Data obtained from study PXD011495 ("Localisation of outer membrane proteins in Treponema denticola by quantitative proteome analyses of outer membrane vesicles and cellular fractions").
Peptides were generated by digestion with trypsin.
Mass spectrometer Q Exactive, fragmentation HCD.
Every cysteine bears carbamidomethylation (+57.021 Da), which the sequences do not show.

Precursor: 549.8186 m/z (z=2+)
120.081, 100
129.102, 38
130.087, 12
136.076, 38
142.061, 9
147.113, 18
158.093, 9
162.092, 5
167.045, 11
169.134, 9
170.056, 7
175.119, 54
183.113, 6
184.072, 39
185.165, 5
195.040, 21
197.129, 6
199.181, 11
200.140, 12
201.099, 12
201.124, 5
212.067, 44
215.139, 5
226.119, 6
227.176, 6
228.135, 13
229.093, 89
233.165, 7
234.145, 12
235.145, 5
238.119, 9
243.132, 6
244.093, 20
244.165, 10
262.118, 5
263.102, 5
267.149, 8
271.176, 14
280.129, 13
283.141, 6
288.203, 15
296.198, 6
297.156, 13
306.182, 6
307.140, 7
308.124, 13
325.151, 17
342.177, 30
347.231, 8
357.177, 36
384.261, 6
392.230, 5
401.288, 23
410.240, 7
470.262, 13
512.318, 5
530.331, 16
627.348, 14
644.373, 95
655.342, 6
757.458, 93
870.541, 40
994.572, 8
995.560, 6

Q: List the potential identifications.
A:
  NNLINEIIR, probability 99%

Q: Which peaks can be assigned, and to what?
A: [(158.093, "y1-NH3"), (175.119, "y1"), (199.181, "int. LI-CO"), (200.140, "int. NL-CO"), (201.099, "a2"), (212.067, "b2-NH3"), (215.139, "int. EI-CO"), (227.176, "int. LI"), (228.135, "int. NL"), (229.093, "b2"), (243.132, "int. EI"), (244.093, "int. NE"), (271.176, "y2-NH3"), (288.203, "y2"), (325.151, "b3-NH3"), (342.177, "b3"), (357.177, "int. INE"), (384.261, "y3-NH3"), (401.288, "y3"), (470.262, "int. LINE"), (512.318, "y4-H2O"), (530.331, "y4"), (627.348, "y5-NH3"), (644.373, "y5"), (757.458, "y6"), (870.541, "y7")]

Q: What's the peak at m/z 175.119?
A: m/z 175.119 is due to y1, that is, the last residue (R), charge 1+.

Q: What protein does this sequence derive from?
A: Lipoprotein (TDE_0730, Q73PR6), residues 68 to 76.

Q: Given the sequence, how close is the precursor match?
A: The calculated value is m/z 549.8169, and the resulting error is +3.0 ppm.